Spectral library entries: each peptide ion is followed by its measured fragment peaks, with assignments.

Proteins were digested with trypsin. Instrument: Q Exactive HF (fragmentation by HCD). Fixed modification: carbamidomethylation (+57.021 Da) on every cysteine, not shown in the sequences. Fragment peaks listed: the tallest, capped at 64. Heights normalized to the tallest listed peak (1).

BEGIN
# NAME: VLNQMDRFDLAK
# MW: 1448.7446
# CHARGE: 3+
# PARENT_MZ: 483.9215
# mz | Intensity | ion
127.087 | 0.072 | 
129.102 | 0.323 | y1-18
130.086 | 0.220 | y1-17
132.076 | 0.036 | 
147.113 | 0.409 | y1
164.330 | 0.035 | 
175.090 | 0.052 | 
185.165 | 1.000 | a2
193.155 | 0.037 | 
200.139 | 0.055 | y2-18
210.447 | 0.034 | 
213.159 | 0.231 | b2
218.150 | 0.288 | y2
226.082 | 0.054 | 
228.135 | 0.053 | internal-LN
243.108 | 0.153 | internal-NQ
302.107 | 0.173 | 
326.164 | 0.034 | 
331.235 | 0.233 | y3
444.704 | 0.035 | 
493.065 | 0.038 | 
498.255 | 0.052 | y8^2
500.406 | 0.035 | 
502.850 | 0.038 | 
553.774 | 0.048 | y9-17^2
562.283 | 0.059 | y9^2
585.314 | 0.036 | 
610.790 | 0.132 | y10-17^2
619.303 | 0.607 | y10^2
624.795 | 0.035 | 
675.847 | 0.482 | y11^2
725.424 | 0.035 | 
749.433 | 0.043 | y6
757.668 | 0.039 | 
764.391 | 0.151 | 
841.567 | 0.042 | 
907.371 | 0.213 | 
909.400 | 0.037 | 
995.508 | 0.076 | y8
1020.457 | 0.179 | 
1091.489 | 0.144 | 
1092.512 | 0.055 | 
1133.535 | 0.050 | 
1204.579 | 0.051 | 
END
Confidence: high, 99%

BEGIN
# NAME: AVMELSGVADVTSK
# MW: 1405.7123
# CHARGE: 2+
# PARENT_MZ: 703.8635
# mz | Intensity | ion
104.053 | 0.253 | imm(M)
108.500 | 0.018 | 
120.081 | 0.031 | 
129.102 | 0.032 | y1-18
143.118 | 0.448 | a2
147.113 | 0.038 | y1
171.113 | 0.435 | b2
175.119 | 0.017 | 
203.121 | 0.017 | internal-VM-28
209.727 | 0.034 | 
209.756 | 0.100 | 
209.775 | 0.032 | 
221.127 | 0.121 | 
231.117 | 0.029 | internal-VM
233.095 | 0.156 | internal-ME-28
234.145 | 0.094 | y2
243.596 | 0.017 | 
246.841 | 0.016 | 
257.132 | 0.165 | 
261.090 | 0.724 | internal-ME
294.181 | 0.018 | 
296.835 | 0.016 | 
300.154 | 0.027 | 
302.099 | 0.067 | 
302.152 | 0.220 | b3
332.127 | 0.021 | 
335.192 | 0.231 | y3
360.159 | 0.031 | internal-VME
364.150 | 0.020 | 
374.173 | 0.176 | internal-MEL
388.154 | 0.033 | 
403.199 | 0.095 | a4
406.192 | 0.025 | 
413.241 | 0.035 | 
431.195 | 0.327 | b4
434.262 | 0.133 | y4
445.213 | 0.038 | 
461.207 | 0.029 | internal-MELS
477.230 | 0.032 | 
499.257 | 0.021 | 
516.286 | 0.032 | a5
518.228 | 0.022 | 
529.254 | 0.020 | 
544.279 | 0.081 | b5
549.285 | 0.087 | y5
557.236 | 0.022 | 
590.314 | 0.085 | 
609.804 | 0.022 | y12-18^2
610.289 | 0.027 | 
613.297 | 0.023 | b6-18
620.324 | 0.312 | y6
631.312 | 0.028 | b6
719.389 | 0.143 | y7
776.265 | 0.036 | 
776.415 | 0.516 | y8
845.435 | 0.031 | y9-18
863.447 | 1.000 | y9
896.411 | 0.029 | 
976.530 | 0.549 | y10
1105.576 | 0.262 | y11
1158.483 | 0.020 | 
1236.611 | 0.244 | y12
END
Confidence: high, 99%

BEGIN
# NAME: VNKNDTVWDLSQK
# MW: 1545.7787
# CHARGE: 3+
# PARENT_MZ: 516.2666
# mz | Intensity | ion
107.863 | 0.047 | 
129.103 | 0.187 | y1-18
130.065 | 0.067 | 
132.081 | 0.059 | 
147.112 | 0.076 | y1
159.092 | 0.645 | imm(W)
170.060 | 0.064 | 
209.755 | 0.260 | 
214.117 | 0.074 | b2
216.096 | 0.054 | internal-SQ
229.118 | 0.077 | internal-DL
258.144 | 0.078 | y2-17
275.171 | 0.082 | y2
285.087 | 0.062 | 
302.110 | 0.272 | internal-WD
336.669 | 0.070 | b6^2
362.202 | 0.442 | y3
372.205 | 0.063 | 
380.186 | 0.448 | y6-17^2
412.184 | 0.069 | 
457.276 | 0.059 | y4-18
459.221 | 0.072 | internal-KNDT
475.287 | 0.420 | y4
558.283 | 0.088 | 
574.287 | 0.071 | 
590.314 | 0.607 | y5
654.323 | 0.182 | b6-18
655.311 | 0.083 | b6-17
672.338 | 0.358 | b6
771.395 | 0.062 | b7
776.392 | 1.000 | y6
841.107 | 0.054 | 
END
Confidence: high, 99%

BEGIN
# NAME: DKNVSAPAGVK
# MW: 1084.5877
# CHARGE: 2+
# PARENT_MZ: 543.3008
# mz | Intensity | ion
109.244 | 0.022 | 
129.102 | 0.678 | y1-18
130.086 | 0.054 | y1-17
130.971 | 0.022 | 
147.113 | 0.189 | y1
184.107 | 0.046 | 
186.124 | 0.038 | internal-NV-28
198.122 | 0.030 | 
207.531 | 0.025 | 
208.108 | 0.091 | 
209.091 | 0.220 | 
209.127 | 0.143 | 
214.119 | 0.038 | internal-NV
226.119 | 0.609 | b2-18
227.102 | 0.043 | b2-17
243.145 | 0.037 | internal-KN
244.129 | 0.476 | b2
271.140 | 0.026 | 
297.192 | 0.084 | 
302.076 | 0.106 | 
303.203 | 0.051 | y3
323.136 | 0.027 | 
323.945 | 0.025 | 
325.187 | 0.055 | internal-PAGV
340.162 | 0.108 | b3-18
341.145 | 0.151 | b3-17
358.173 | 0.270 | b3
370.206 | 0.049 | 
378.467 | 0.026 | 
383.125 | 0.023 | 
429.244 | 0.095 | a4
440.215 | 0.051 | b4-17
457.242 | 0.175 | b4
465.245 | 0.029 | 
471.294 | 0.452 | y5
483.258 | 0.025 | 
485.786 | 0.110 | y10^2
490.785 | 0.033 | 
491.268 | 0.165 | 
495.241 | 0.027 | 
526.276 | 0.029 | 
534.298 | 0.053 | parent-18^2
534.790 | 0.052 | parent-17^2
629.362 | 1.000 | y7
728.430 | 0.482 | y8
825.458 | 0.038 | 
842.473 | 0.800 | y9
END
Confidence: high, 99%